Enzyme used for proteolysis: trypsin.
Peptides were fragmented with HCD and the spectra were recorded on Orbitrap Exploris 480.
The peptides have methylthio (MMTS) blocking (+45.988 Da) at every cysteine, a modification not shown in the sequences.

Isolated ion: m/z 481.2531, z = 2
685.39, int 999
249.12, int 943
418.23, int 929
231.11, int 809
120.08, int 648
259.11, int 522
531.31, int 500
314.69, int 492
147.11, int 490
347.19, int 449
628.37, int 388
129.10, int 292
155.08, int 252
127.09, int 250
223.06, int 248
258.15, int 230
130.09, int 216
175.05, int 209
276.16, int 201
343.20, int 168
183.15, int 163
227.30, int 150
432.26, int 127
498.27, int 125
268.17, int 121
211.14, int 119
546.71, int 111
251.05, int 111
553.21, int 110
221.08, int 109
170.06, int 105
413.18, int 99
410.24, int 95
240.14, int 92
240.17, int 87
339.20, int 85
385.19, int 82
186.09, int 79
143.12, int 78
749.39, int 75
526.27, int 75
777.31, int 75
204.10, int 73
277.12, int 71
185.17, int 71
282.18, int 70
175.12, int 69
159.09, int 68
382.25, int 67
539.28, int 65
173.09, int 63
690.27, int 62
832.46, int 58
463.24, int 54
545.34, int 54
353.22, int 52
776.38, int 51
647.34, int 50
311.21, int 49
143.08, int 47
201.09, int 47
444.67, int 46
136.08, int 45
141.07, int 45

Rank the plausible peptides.
EFGPLAAEK
Confidence in the match: almost certain

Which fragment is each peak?
685.39 y7 | 249.12 a2 | 418.23 y4 | 120.08 F immonium | 259.11 b2-H2O | 531.31 y5 | 314.69 y6++ | 147.11 y1 | 347.19 y3 | 628.37 y6 | 129.10 y1-H2O | 155.08 int GP | 127.09 int GP-CO | 258.15 y2-H2O | 130.09 y1-NH3 | 276.16 y2 | 343.20 y7++ | 183.15 int PL-CO | 268.17 int GPL | 211.14 int PL | 413.18 b4-H2O | 339.20 int GPLA | 526.27 b5-H2O | 277.12 b2 | 282.18 int PLA | 173.09 int AE-CO | 832.46 y8 | 353.22 int PLAA | 143.08 int AA | 201.09 int AE

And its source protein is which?
aspartate-semialdehyde dehydrogenase (Q9LQU9), residues 438 to 446 (shared; other genes: 3).

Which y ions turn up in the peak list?
y1, y2, y3, y4, y5, y6, y7 and y8.

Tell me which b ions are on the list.
b2.

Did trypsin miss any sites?
None present.